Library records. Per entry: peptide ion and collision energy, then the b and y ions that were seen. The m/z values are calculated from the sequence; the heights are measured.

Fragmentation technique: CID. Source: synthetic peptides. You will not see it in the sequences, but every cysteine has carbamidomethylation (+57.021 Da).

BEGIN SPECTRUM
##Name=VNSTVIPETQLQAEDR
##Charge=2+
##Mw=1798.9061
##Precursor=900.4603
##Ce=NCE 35
290.146 (6)[y2] 301.151 (4)[b3] 402.198 (12)[b4] 419.188 (6)[y3] 490.226 (24)[y4] 501.267 (42)[b5] 545.262 (1)[y9^2] 593.789 (7)[y10^2] 614.351 (94)[b6] 618.284 (14)[y5]
650.331 (10)[y11^2] 711.404 (2)[b7] 731.368 (20)[y6] 750.389 (4)[y13^2] 793.905 (12)[y14^2] 840.446 (11)[b8] 850.926 (7)[y15^2] 859.427 (22)[y7] 941.494 (6)[b9] 960.474 (25)[y8]
1069.552 (8)[b10] 1089.517 (10)[y9] 1182.636 (13)[b11] 1186.570 (1000)[y10] 1299.654 (235)[y11] 1310.695 (18)[b12] 1381.732 (7)[b13] 1398.722 (23)[y12] 1499.770 (5)[y13] 1510.775 (6)[b14]
1586.802 (2)[y14] 1625.802 (4)[b15]
END SPECTRUM

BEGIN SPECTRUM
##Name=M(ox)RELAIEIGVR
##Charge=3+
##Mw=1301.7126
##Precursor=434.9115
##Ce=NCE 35
166.108 (3)[y3^2] 175.119 (71)[y1] 217.097 (5)[b3^2] 222.650 (56)[y4^2] 273.639 (18)[b4^2] 274.187 (148)[y2] 287.171 (94)[y5^2] 304.144 (17)[b2] 309.157 (145)[b5^2] 331.209 (945)[y3]
343.713 (285)[y6^2] 365.699 (566)[b6^2] 379.232 (102)[y7^2] 430.221 (5)[b7^2] 444.293 (554)[y4] 486.763 (1000)[b8^2] 500.295 (310)[y9^2] 515.273 (256)[b9^2] 546.270 (79)[b4] 564.808 (62)[b10^2]
573.336 (510)[y5] 578.346 (6)[y10^2] 617.308 (423)[b5] 686.420 (54)[y6] 730.392 (182)[b6] 757.457 (6)[y7] 859.434 (202)[b7] 999.583 (2)[y9] 1029.540 (2)[b9]
END SPECTRUM

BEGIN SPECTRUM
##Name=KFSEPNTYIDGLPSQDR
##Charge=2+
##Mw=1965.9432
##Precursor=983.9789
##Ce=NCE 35
276.171 (3)[b2] 290.146 (3)[y2] 363.203 (5)[b3] 418.204 (8)[y3] 444.215 (2)[y8^2] 484.230 (1)[b8^2] 492.245 (66)[b4] 500.757 (1)[y9^2] 505.237 (15)[y4] 582.288 (1)[y10^2]
589.298 (14)[b5] 598.285 (1)[b10^2] 602.289 (466)[y5] 626.796 (2)[b11^2] 632.812 (1)[y11^2] 683.338 (3)[b12^2] 689.833 (3)[y12^2] 703.341 (18)[b6] 715.373 (32)[y6] 731.864 (2)[b13^2]
738.360 (27)[y13^2] 772.395 (1000)[y7] 775.380 (4)[b14^2] 802.881 (12)[y14^2] 804.389 (24)[b7] 839.410 (9)[b15^2] 846.397 (10)[y15^2] 887.422 (211)[y8] 967.452 (74)[b8] 1000.506 (145)[y9]
1080.536 (71)[b9] 1163.569 (124)[y10] 1195.563 (536)[b10] 1252.584 (13)[b11] 1264.617 (68)[y11] 1365.668 (193)[b12] 1378.660 (23)[y12] 1462.721 (5)[b13] 1475.713 (473)[y13] 1549.753 (4)[b14]
1604.755 (31)[y14] 1677.812 (4)[b15] 1691.787 (70)[y15] 1792.839 (47)[b16] 1838.856 (20)[y16]
END SPECTRUM

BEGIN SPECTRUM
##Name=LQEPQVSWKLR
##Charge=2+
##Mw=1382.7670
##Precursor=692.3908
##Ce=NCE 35
242.150 (164)[b2] 288.203 (61)[y2] 345.208 (17)[y5^2] 371.193 (316)[b3] 416.298 (62)[y3] 458.772 (17)[y7^2] 468.245 (7)[b4] 507.298 (392)[y8^2] 571.819 (177)[y9^2] 596.304 (27)[b5]
602.377 (104)[y4] 605.335 (17)[b10^2] 635.849 (50)[y10^2] 689.409 (4)[y5] 695.372 (4)[b6] 782.404 (17)[b7] 788.478 (114)[y6] 916.536 (32)[y7] 968.484 (31)[b8] 1013.589 (1000)[y8]
1096.579 (20)[b9] 1142.632 (285)[y9] 1209.663 (47)[b10] 1270.690 (2)[y10]
END SPECTRUM

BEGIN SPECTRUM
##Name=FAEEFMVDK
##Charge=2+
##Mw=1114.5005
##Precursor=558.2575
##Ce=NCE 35
219.113 (293)[b2] 262.140 (117)[y2] 320.162 (64)[y5^2] 348.155 (104)[b3] 361.208 (106)[y3] 449.205 (66)[y7^2] 477.198 (143)[b4] 484.723 (89)[y8^2] 492.249 (182)[y4] 624.266 (52)[b5]
639.317 (214)[y5] 755.307 (94)[b6] 768.360 (286)[y6] 854.375 (100)[b7] 897.402 (1000)[y7] 968.439 (164)[y8] 969.402 (117)[b8]
END SPECTRUM

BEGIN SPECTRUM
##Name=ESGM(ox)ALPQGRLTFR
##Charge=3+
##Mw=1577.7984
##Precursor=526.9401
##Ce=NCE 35
175.119 (2)[y1] 212.121 (1)[y3^2] 217.082 (3)[b2] 268.663 (1)[y4^2] 274.103 (1)[b3] 322.187 (2)[y2] 346.714 (2)[y5^2] 375.224 (23)[y6^2] 421.139 (5)[b4] 423.235 (5)[y3]
439.254 (9)[y7^2] 487.780 (1000)[y8^2] 492.176 (6)[b5] 522.251 (1)[b10^2] 536.319 (6)[y4] 544.322 (192)[y9^2] 578.793 (2)[b11^2] 579.841 (241)[y10^2] 605.260 (9)[b6] 629.316 (1)[b12^2]
653.358 (9)[y11^2] 681.869 (42)[y12^2] 692.420 (2)[y5] 702.313 (1)[b7] 702.851 (1)[b13^2] 725.385 (5)[y13^2] 830.371 (1)[b8] 877.500 (1)[y7] 887.393 (1)[b9] 1156.578 (1)[b11]
END SPECTRUM

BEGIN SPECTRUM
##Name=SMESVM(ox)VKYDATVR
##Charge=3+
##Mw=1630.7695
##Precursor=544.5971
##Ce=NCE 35
175.119 (20)[y1] 188.121 (1)[y3^2] 219.080 (79)[b2] 274.187 (22)[y2] 281.153 (9)[y5^2] 348.122 (20)[b3] 375.235 (52)[y3] 426.732 (72)[y7^2] 446.272 (46)[y4] 454.714 (37)[b8^2]
476.267 (66)[y8^2] 534.223 (27)[b5] 536.246 (266)[b9^2] 549.784 (25)[y9^2] 561.299 (55)[y5] 593.760 (14)[b10^2] 599.318 (65)[y10^2] 629.278 (47)[b11^2] 642.834 (242)[y11^2] 681.258 (7)[b6]
707.356 (1000)[y12^2] 724.362 (87)[y6] 729.336 (28)[b13^2] 772.876 (13)[y13^2] 780.327 (31)[b7] 852.457 (10)[y7] 908.422 (10)[b8] 951.526 (4)[y8] 1197.630 (1)[y10] 1358.597 (1)[b12]
END SPECTRUM

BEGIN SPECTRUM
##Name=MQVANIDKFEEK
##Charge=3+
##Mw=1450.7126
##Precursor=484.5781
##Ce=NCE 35
147.113 (3)[y1] 260.106 (186)[b2] 276.155 (83)[y2] 340.684 (37)[y5^2] 359.175 (46)[b3] 398.198 (11)[y6^2] 405.198 (7)[y3] 430.212 (9)[b4] 450.734 (3)[b8^2] 454.740 (8)[y7^2]
511.761 (36)[y8^2] 524.268 (9)[b9^2] 544.255 (9)[b5] 547.280 (301)[y9^2] 552.266 (31)[y4] 588.790 (61)[b10^2] 596.814 (1000)[y10^2] 653.311 (51)[b11^2] 657.339 (10)[b6] 660.843 (603)[y11^2]
680.361 (22)[y5] 772.366 (15)[b7] 795.388 (18)[y6] 900.461 (4)[b8] 908.472 (3)[y7] 1022.515 (5)[y8] 1047.529 (6)[b9] 1093.552 (2)[y9] 1176.572 (1)[b10]
END SPECTRUM

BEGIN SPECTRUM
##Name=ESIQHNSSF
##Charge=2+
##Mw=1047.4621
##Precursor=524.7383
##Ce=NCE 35
166.086 (1000)[y1] 217.082 (66)[b2] 253.118 (760)[y2] 296.130 (1)[y5^2] 298.145 (4)[b5^2] 330.166 (42)[b3] 340.150 (109)[y3] 355.167 (9)[b6^2] 360.159 (36)[y6^2] 398.683 (72)[b7^2]
416.701 (290)[y7^2] 442.199 (499)[b8^2] 454.193 (116)[y4] 458.225 (102)[b4] 460.217 (60)[y8^2] 591.252 (712)[y5] 595.283 (127)[b5] 709.326 (154)[b6] 719.311 (384)[y6] 796.358 (469)[b7]
832.395 (229)[y7] 883.390 (727)[b8] 919.427 (18)[y8]
END SPECTRUM

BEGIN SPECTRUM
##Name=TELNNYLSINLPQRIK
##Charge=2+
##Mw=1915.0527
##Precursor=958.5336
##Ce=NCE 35
344.182 (20)[b3] 416.298 (357)[y3] 458.225 (48)[b4] 491.314 (23)[y8^2] 534.830 (19)[y9^2] 544.357 (7)[y4] 572.267 (65)[b5] 591.372 (23)[y10^2] 641.409 (1000)[y5] 672.904 (53)[y11^2]
729.925 (71)[y12^2] 735.331 (133)[b6] 754.493 (267)[y6] 786.946 (259)[y13^2] 828.939 (102)[b14^2] 843.489 (498)[y14^2] 848.415 (83)[b7] 868.536 (663)[y7] 885.481 (125)[b15^2] 981.620 (218)[y8]
1048.531 (35)[b9] 1068.652 (672)[y9] 1162.574 (53)[b10] 1181.736 (462)[y10] 1275.658 (254)[b11] 1344.800 (245)[y11] 1458.843 (91)[y12] 1500.769 (365)[b13] 1656.870 (24)[b14] 1685.970 (13)[y14]
1769.954 (30)[b15]
END SPECTRUM

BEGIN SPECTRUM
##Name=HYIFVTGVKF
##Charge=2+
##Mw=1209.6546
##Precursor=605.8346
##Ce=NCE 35
276.163 (14)[y5^2] 294.181 (237)[y2] 301.130 (507)[b2] 330.679 (4)[b5^2] 381.203 (3)[b6^2] 393.250 (21)[y3] 399.231 (2)[y7^2] 409.713 (6)[b7^2] 414.214 (115)[b3] 450.271 (68)[y4]
455.773 (3)[y8^2] 459.248 (14)[b8^2] 523.295 (55)[b9^2] 537.305 (6)[y9^2] 551.319 (135)[y5] 561.282 (77)[b4] 650.387 (66)[y6] 660.350 (143)[b5] 761.398 (85)[b6] 797.456 (313)[y7]
818.420 (220)[b7] 910.540 (821)[y8] 917.488 (1000)[b8] 1045.583 (45)[b9] 1073.603 (331)[y9]
END SPECTRUM